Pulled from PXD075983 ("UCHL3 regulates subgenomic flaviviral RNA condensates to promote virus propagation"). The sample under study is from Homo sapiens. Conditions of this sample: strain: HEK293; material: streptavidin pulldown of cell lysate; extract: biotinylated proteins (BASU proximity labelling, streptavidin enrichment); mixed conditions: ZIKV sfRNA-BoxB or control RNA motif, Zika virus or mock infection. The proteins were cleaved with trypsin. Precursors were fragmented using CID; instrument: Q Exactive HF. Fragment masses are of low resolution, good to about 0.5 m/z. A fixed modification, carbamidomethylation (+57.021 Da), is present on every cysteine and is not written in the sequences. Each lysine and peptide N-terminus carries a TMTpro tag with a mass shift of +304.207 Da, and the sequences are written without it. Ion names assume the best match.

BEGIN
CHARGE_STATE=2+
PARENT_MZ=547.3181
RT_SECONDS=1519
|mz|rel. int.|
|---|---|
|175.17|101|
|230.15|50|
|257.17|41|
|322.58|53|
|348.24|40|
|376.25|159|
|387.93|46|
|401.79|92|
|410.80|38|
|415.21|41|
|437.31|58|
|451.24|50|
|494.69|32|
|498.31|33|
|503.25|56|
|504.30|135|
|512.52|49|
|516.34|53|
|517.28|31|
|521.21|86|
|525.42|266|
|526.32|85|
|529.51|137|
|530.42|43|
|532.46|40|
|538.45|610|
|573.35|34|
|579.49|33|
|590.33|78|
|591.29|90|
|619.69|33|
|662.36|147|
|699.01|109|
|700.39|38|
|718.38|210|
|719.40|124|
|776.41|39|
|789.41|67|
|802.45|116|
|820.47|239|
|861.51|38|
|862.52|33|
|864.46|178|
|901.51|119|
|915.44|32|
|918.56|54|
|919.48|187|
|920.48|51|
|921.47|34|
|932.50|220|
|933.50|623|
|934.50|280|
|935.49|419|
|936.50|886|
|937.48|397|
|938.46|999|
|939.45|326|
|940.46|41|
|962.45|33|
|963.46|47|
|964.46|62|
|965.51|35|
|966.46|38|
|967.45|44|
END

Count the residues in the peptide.
8 residues in total.

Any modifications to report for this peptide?
No, there is none to report.

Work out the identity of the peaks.
- y1, 175.17
- y5, 503.25
- y6, 590.33
- y7, 718.38
- b1, 376.25
- b2, 504.30
- b3, 591.29
- b4, 662.36
- b5, 719.40
- b6, 820.47
- b7, 919.48
- y2-NH3, 257.17
- y4-NH3, 415.21
- y7-H2O, 700.39
- b6-H2O, 802.45
- b7-H2O, 901.51
- a1, 348.24
- parent-H2O(2+), 538.45
- b7 isotope, 920.48

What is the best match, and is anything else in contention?
AQSAGTVR 99%

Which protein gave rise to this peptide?
Calpastatin (CAST, P20810), residues 262 to 269.

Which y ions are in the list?
y1, y5, y6 and y7.

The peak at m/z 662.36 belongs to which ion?
The peak at m/z 662.36 is assigned to b4, which represents the first 4 residues (AQSA), charge 1+.

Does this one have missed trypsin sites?
Missed cleavages: none.